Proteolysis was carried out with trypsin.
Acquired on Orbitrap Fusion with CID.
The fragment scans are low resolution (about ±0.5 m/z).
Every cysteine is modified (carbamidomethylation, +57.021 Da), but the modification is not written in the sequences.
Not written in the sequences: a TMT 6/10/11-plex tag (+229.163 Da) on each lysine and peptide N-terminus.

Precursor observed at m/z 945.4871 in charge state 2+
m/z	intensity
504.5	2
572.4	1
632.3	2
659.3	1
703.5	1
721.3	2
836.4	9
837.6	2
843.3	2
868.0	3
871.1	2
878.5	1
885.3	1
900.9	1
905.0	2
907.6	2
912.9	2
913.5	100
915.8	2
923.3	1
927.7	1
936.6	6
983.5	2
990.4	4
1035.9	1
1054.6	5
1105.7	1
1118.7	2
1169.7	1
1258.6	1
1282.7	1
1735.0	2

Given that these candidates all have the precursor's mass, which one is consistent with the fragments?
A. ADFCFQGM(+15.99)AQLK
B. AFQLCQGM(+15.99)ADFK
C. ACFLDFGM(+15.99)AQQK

Option C: ACFLDFGM(+15.99)AQQK.

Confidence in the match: very strong, 99%
Matched peaks:
b5 836.4
precursor-H2O(2+) 936.6
y7 1054.6
y2 504.5
b6 983.5
b5 M+1 837.6
b9 1258.6